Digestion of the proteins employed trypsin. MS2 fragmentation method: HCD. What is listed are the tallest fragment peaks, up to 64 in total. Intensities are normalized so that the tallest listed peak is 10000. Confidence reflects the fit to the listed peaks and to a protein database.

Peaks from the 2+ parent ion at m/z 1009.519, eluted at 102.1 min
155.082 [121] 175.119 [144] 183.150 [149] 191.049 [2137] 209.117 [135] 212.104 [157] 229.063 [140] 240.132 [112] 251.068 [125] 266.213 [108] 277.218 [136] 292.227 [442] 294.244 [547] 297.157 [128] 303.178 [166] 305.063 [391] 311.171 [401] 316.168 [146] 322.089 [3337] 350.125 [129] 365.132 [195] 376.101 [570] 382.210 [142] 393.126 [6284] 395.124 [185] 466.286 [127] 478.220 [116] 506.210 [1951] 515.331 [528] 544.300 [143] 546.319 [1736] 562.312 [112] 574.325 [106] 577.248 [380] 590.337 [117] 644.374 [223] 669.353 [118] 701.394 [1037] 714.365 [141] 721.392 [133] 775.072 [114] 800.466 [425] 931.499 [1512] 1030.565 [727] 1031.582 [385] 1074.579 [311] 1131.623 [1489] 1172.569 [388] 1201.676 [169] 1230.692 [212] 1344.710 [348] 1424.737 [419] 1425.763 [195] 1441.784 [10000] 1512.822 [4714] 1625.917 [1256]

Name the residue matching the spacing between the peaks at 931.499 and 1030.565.
Spacing 99.066 -> valine (V), residue mass 99.068.

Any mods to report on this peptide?
Reportable modification: yes; carbamylation on the N-terminus and oxidation on M1.

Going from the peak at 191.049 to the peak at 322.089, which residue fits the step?
They sit 131.040 apart, and that matches methionine (M) (residue mass 131.040).

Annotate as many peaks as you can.
175.12 y1 | 303.18 y3 | 515.33 y5 | 644.37 y6 | 701.39 y7 | 800.47 y8 | 931.50 y9 | 1030.57 y10 | 1131.62 y11 | 1230.69 y12 | 1441.78 y14 | 721.39 y14^2+ | 1512.82 y15 | 1625.92 y16 | 191.05 b1 | 322.09 b2 | 393.13 b3 | 506.21 b4 | 577.25 b5 | 365.13 a3 | 212.10 internal PN | 311.17 internal PNV | 316.17 internal MAI | 382.21 internal APNV

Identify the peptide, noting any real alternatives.
(+43.01)-M(+15.99)MAIAPNVTVMVGELVGAR (confidence 0.90); else (+43.01)-MM(+15.99)AIAPNVTVMVGELVGAR (confidence 0.10)

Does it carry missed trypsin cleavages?
Count: 0.

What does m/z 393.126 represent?
m/z 393.126, ion b3, the first 3 residues (MMA), charge 1+.